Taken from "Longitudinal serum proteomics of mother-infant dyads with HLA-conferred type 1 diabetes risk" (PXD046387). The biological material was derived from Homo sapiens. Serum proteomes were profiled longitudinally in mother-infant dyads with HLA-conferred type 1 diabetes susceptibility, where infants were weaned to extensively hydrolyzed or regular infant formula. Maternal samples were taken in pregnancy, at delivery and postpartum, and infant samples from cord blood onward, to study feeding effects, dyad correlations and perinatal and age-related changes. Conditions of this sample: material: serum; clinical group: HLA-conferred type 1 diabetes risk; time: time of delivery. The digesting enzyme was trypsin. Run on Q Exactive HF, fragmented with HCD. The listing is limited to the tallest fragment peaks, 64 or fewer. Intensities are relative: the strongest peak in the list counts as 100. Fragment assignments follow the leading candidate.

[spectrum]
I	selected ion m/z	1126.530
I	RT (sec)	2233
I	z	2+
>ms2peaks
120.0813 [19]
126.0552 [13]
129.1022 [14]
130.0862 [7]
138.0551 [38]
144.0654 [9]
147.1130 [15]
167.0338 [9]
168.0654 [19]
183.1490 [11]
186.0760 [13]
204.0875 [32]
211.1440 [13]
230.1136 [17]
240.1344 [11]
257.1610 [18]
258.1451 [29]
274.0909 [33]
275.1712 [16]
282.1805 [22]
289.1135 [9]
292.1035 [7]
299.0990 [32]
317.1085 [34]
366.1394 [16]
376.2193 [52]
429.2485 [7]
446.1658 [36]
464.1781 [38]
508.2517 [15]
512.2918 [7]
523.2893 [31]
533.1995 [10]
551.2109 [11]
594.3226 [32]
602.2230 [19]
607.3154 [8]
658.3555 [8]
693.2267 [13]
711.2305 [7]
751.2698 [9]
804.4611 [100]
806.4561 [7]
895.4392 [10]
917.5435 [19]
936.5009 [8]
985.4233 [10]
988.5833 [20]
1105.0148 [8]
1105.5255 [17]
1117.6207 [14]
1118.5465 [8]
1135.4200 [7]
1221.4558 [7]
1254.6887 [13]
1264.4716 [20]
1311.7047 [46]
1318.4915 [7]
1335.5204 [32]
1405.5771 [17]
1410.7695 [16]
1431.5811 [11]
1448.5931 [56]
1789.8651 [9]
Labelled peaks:
- y1, 147.1130
- y2, 275.1712
- y3, 376.2193
- y4, 523.2893
- y5, 594.3226
- y7, 804.4611
- y8, 917.5435
- y9, 988.5833
- y10, 1117.6207
- y11, 1254.6887
- y12, 1311.7047
- y13, 1410.7695
- b3, 317.1085
- b4, 464.1781
- b5, 551.2109
- b10, 1135.4200
- b11, 1264.4716
- b12, 1335.5204
- b13, 1448.5931
- y1-H2O, 129.1022
- y1-NH3, 130.0862
- y2-H2O, 257.1610
- y2-NH3, 258.1451
- b3-H2O, 299.0990
- b4-H2O, 446.1658
- b5-H2O, 533.1995
- b6-H2O, 693.2267
- a3, 289.1135
- internal-LP-CO, 183.1490
- internal-LP, 211.1440
- internal-TQ, 230.1136
- internal-ALP, 282.1805
- internal-PLAF, 429.2485
- internal-PLAFTQ, 658.3555
- immonium F, 120.0813
Peptide: [+43.0058]-GDTFSC[+57.0215]MVGHEALPLAFTQK
Confidence: fairly high, 90%
Calculated monoisotopic mass: 2251.0402 Da
Backbone bonds with an ion: 15 of 19
Protein: Immunoglobulin heavy constant alpha 1 (IGHA1, P01876)
Location: 308-327
Taxon: Homo sapiens
Precursor neutral mass: 2251.045 Da